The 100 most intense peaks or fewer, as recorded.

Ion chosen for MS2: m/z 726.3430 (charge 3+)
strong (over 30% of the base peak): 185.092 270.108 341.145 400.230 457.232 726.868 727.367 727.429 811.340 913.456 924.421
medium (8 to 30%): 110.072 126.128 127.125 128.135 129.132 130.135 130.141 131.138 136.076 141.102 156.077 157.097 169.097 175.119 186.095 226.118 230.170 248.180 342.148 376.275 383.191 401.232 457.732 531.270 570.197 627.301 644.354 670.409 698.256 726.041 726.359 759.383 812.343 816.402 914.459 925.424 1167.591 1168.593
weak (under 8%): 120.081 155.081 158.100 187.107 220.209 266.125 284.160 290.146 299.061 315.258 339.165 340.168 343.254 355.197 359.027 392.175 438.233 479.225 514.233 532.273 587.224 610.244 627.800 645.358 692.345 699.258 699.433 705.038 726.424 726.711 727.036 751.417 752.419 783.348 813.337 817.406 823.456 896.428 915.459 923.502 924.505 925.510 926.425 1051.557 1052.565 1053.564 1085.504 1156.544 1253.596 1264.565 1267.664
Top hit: DGMEHQLIPAGDPGDLMPAGR
Conf.: 99%
Modifications: none; Chemical formula: C91H145N27O31S2; Calculated monoisotopic mass: 2176.0041 Da; Precursor error: +1.4 ppm; Share of listed intensity explained: 57%; Backbone bonds with an ion: 13 of 20; Precursor neutral mass: 2176.007 Da
Identified fragments: 110.07 [imm H]; 126.13 [reporter ion]; 127.13 [reporter ion]; 128.14 [reporter ion]; 129.13 [reporter ion]; 130.14 [reporter ion]; 130.14 [reporter ion]; 131.14 [reporter ion]; 141.10 [internal-PA-CO]; 155.08 [internal-PG]; 169.10 [internal-PA]; 175.12 [y_1]; 226.12 [internal-PAG]; 266.13 [internal-HQ]; 270.11 [internal-GDP]; 341.15 [internal-PAGD]; 342.15 [internal-PAGD M+1]; 383.19 [internal-PGDL]; 400.23 [y_4]; 401.23 [y_4 M+1]; 457.23 [y_9^2]; 457.73 [y_9^2 M+1]; 514.23 [internal-PGDLM]; 531.27 [y_5]; 532.27 [y_5 M+1]; 570.20 [b_5]; 627.30 [y_13^2]; 627.80 [y_13^2 M+1]; 644.35 [y_6]; 645.36 [y_6 M+1]; 698.26 [b_6]; 699.26 [b_6 M+1]; 759.38 [y_7]; 783.35 [a_7]; 811.34 [b_7]; 812.34 [b_7 M+1]; 816.40 [y_8]; 817.41 [y_8 M+1]; 896.43 [y_9-NH3]; 913.46 [y_9]; 914.46 [y_9 M+1]; 915.46 [y_9 M+2]; 924.42 [b_8]; 925.42 [b_8 M+1]; 926.43 [b_8 M+2]; 1085.50 [y_11]; 1156.54 [y_12]; 1253.60 [y_13]; 1264.57 [b_12]

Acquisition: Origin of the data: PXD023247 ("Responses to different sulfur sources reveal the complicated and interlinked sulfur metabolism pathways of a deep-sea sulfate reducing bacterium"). The sample material stems from Oceanidesulfovibrio marinus. Sample details: run type: fraction series; strain: CS1; material: cells. Proteins were cut into peptides with trypsin. Mass spectrometer Q Exactive Plus, fragmentation HCD.